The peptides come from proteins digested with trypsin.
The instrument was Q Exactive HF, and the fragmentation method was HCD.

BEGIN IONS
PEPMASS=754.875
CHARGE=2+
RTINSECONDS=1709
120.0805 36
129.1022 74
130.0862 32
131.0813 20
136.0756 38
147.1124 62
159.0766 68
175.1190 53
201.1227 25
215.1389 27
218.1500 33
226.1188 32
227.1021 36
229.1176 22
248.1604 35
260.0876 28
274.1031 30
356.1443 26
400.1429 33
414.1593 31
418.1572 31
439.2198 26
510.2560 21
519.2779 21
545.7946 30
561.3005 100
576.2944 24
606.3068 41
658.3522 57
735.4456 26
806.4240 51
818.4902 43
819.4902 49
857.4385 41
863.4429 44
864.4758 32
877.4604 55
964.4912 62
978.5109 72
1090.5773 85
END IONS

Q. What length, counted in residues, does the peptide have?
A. It contains 16 residues.

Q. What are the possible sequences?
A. {"TGTGDLTGSISAAETK": 0.99}

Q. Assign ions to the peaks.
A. 129.1022 is y1-H2O | 159.0766 is b2 | 147.1124 is y1 | 964.4912 is y10 | 806.4240 is y8 | 863.4429 is y9 | 606.3068 is y6 | 248.1604 is y2 | 130.0862 is y1-NH3 | 414.1593 is b5-H2O | 274.1031 is TGD internal | 519.2779 is y5 | 131.0813 is a2

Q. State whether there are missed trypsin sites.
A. Count: 0.